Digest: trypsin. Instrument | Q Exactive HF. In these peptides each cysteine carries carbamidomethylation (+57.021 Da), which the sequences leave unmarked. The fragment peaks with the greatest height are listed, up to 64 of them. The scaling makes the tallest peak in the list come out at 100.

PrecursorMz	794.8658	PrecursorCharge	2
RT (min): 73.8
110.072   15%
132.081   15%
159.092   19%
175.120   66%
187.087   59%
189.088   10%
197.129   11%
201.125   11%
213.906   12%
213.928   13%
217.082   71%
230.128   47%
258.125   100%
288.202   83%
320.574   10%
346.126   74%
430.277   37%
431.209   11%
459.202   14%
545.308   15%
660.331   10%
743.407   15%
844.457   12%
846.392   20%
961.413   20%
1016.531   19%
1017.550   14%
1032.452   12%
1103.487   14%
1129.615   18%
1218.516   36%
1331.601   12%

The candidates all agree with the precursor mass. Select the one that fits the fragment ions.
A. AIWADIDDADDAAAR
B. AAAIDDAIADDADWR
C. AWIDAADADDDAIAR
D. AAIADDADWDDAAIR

C; AWIDAADADDDAIAR. A count of matched b and y ions gives 3 for A, 1 for B, 11 for C and 5 for D.

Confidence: near certain
What each peak is: 175.120 is y1 +R, 430.277 is y4 +AIA, 545.308 is y5 +D, 660.331 is y6 +D, 846.392 is y8 +AD, 961.413 is y9 +D, 1032.452 is y10 +A, 1103.487 is y11 +A, 1218.516 is y12 +D, 1331.601 is y13 +I, 258.125 is b2 +AW, 230.128 is a2, 159.092 is imm(W)
Probable second peptide in the scan: SEEILTATGVSPDLR (2+), giving 217.082 is b2, 288.202 is y2, 346.126 is b3, 743.407 is y7, 1016.531 is y10, 1129.615 is y11